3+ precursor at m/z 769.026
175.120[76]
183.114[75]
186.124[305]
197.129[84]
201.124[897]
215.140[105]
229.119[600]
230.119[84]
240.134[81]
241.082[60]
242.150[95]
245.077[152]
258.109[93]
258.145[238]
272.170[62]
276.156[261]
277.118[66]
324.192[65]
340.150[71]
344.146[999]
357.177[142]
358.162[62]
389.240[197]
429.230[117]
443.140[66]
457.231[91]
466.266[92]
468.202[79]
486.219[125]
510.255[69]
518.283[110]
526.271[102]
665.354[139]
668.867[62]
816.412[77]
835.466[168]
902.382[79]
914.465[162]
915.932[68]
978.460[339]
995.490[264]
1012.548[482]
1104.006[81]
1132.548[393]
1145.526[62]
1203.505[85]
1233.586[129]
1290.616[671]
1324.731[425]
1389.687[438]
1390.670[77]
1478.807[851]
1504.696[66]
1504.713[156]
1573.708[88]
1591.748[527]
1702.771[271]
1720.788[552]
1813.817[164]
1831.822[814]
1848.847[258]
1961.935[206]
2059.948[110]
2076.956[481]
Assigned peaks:
- 276.156: y2
- 389.240: y3
- 518.283: y4
- 665.354: y5
- 835.466: y7
- 995.490: y8
- 1132.548: y9
- 1233.586: y10
- 1290.616: y11
- 1389.687: y12
- 1504.713: y13
- 1591.748: y14
- 1720.788: y15
- 1848.847: y16
- 1961.935: y17
- 2076.956: y18
- 229.119: b2
- 344.146: b3
- 457.231: b4
- 258.145: y2-H2O
- 978.460: y8-NH3
- 1702.771: y15-H2O
- 1831.822: y16-NH3
- 2059.948: y18-NH3
- 201.124: a2
- 242.150: int(LQ)
- 245.077: int(ED)
- 258.109: int(QE)
- 277.118: int(FE)
- 340.150: int(EDL-H2O)
- 357.177: int(DLQ)
- 358.162: int(EDL)
- 468.202: int(HC[+57.0215]GL)
- 486.219: int(EDLQ)
- 230.119: b2 M+1
First choice: VEDLQESDVGTHC[+57.0215]GLFEIEK
P(correct): 99%
PTMs: carbamidomethylation on C13; Theoretical neutral mass: 2304.0580 Da; Share of listed intensity explained: 71%; Cleavages seen: 16 of 19; Protein match: T-complex protein 1 subunit gamma (SMACR_02519, A0A8S8ZL63); Species: Sordaria macrospora; Observed mass: 2304.056 Da

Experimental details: The sample was obtained from Sordaria macrospora. Conditions of this sample: material: mycelium; medium: Sordaria Westergaard's medium with 50 nM biotin and 40 mg/L arginine; time: 4 days growth; treatment: biotin boost 10 µM, 30 min; extract: biotin affinity purification (Strep-Tactin). The peptides result from digestion with trypsin. Note that the instrument was Q Exactive HF. Processing: isotope clusters collapsed and converted to charge 1; other peaks left as measured.